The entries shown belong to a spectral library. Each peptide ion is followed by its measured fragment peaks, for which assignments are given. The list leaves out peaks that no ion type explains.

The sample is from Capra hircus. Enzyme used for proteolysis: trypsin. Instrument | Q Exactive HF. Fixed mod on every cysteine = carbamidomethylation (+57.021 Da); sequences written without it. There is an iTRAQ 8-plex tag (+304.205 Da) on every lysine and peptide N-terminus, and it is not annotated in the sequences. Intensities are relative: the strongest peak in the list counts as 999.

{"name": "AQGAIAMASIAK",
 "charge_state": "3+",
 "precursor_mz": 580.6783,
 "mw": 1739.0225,
 "peaks": {"104.053": [335, "immonium M"], "305.209": [290, "cleaved tag"], "376.244": [169, "b1"], "451.315": [702, "y1"], "504.299": [81, "b2"], "522.351": [663, "y2"], "561.322": [336, "b3"], "632.364": [999, "b4"], "745.449": [473, "b5"], "816.486": [541, "b6"], "947.526": [89, "b7"]}}
Estimated confidence: 99%

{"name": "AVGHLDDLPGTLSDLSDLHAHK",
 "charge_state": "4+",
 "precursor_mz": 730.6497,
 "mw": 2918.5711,
 "peaks": {"110.071": [999, "immonium H"], "155.082": [119, "int. PG"], "157.098": [76, "int. VG"], "209.104": [54, "int. HA"], "238.118": [103, "int. PGT-H2O"], "256.129": [199, "int. PGT"], "335.201": [411, "b4^2"], "344.146": [69, "int. LDD"], "376.246": [398, "b1"], "391.746": [72, "b5^2"], "449.258": [278, "b6^2"], "451.316": [467, "y1"], "475.317": [199, "b2"], "497.766": [87, "b7-H2O^2"], "506.771": [734, "b7^2"], "532.335": [467, "b3"], "563.310": [59, "b8^2"], "588.377": [257, "y2"], "659.410": [153, "y3"], "669.398": [192, "b4"], "713.883": [75, "y10^2"], "770.427": [81, "y11^2"], "796.475": [79, "y4"], "897.982": [79, "y14^2"], "1012.535": [118, "b7"], "1111.602": [70, "y7"], "1125.607": [73, "b8"]}}
Estimated confidence: 99%

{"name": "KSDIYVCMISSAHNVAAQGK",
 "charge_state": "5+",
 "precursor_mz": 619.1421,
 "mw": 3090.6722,
 "peaks": {"101.071": [187, "immonium Q"], "104.053": [221, "immonium M"], "110.071": [656, "immonium H"], "133.043": [203, "immonium C(cam)"], "136.076": [404, "immonium Y"], "201.124": [75, "int. IS"], "252.109": [91, "int. HN"], "305.208": [237, "cleaved tag"], "369.256": [83, "b1^2"], "451.314": [475, "y1"], "470.285": [999, "b3^2"], "508.335": [465, "y2"], "526.828": [657, "b4^2"], "608.359": [721, "b5^2"], "657.893": [388, "b6^2"], "687.364": [76, "y11^2"], "701.036": [75, "b13^3"], "737.909": [336, "b7^2"], "739.051": [199, "b14^3"], "803.430": [175, "b8^2"], "859.967": [90, "b9^2"]}}
Estimated confidence: 99%

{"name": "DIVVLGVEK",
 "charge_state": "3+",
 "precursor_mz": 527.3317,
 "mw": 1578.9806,
 "peaks": {"102.055": [54, "immonium E"], "129.102": [215, "int. GV-CO"], "157.097": [62, "int. GV"], "171.113": [41, "int. LG"], "211.108": [19, "int. VE-H2O"], "229.118": [31, "int. VE"], "420.235": [797, "b1"], "451.314": [324, "y1"], "505.324": [114, "a2"], "533.319": [823, "b2"], "562.345": [104, "y2-H2O"], "580.356": [270, "y2"], "604.390": [112, "a3"], "614.378": [22, "b3-H2O"], "632.388": [999, "b3"], "679.428": [55, "y3"], "703.457": [51, "a4"], "731.457": [423, "b4"], "736.446": [203, "y4"], "844.536": [49, "b5"], "849.535": [27, "y5"], "901.557": [84, "b6"]}}
Estimated confidence: 99%

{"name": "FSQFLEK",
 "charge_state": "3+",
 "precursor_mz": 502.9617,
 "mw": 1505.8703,
 "peaks": {"101.071": [299, "immonium Q"], "102.055": [112, "immonium E"], "198.087": [50, "int. SQ-H2O"], "216.099": [122, "int. SQ"], "305.209": [367, "cleaved tag"], "424.282": [204, "a1"], "451.316": [600, "y1"], "452.276": [844, "b1"], "511.316": [98, "a2"], "521.299": [474, "b2-H2O"], "539.310": [326, "b2"], "562.347": [263, "y2-H2O"], "580.358": [572, "y2"], "639.374": [222, "a3"], "649.357": [386, "b3-H2O"], "667.368": [999, "b3"], "693.442": [177, "y3"], "786.442": [252, "a4"], "814.435": [277, "b4"]}}
Estimated confidence: 99%

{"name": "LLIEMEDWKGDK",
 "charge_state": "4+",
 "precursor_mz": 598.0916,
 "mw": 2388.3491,
 "peaks": {"102.055": [257, "immonium E"], "104.053": [262, "immonium M"], "159.091": [346, "immonium W"], "233.096": [91, "int. EM-CO"], "243.135": [54, "int. IE"], "261.091": [50, "int. EM"], "305.209": [258, "cleaved tag"], "376.116": [40, "int. MED"], "390.297": [104, "a1"], "418.293": [999, "b1"], "451.314": [239, "y1"], "503.382": [97, "a2"], "528.335": [132, "y4^2"], "531.377": [881, "b2"], "566.350": [36, "y2"], "605.349": [43, "y3-H2O"], "616.468": [47, "a3"], "621.372": [113, "y5^2"], "623.363": [333, "y3"], "644.463": [278, "b3"], "678.885": [99, "y6^2"], "734.406": [44, "y7-H2O^2"], "743.409": [47, "y7^2"], "773.504": [321, "b4"], "808.933": [39, "y8^2"], "1148.608": [61, "b7"]}}
Estimated confidence: 99%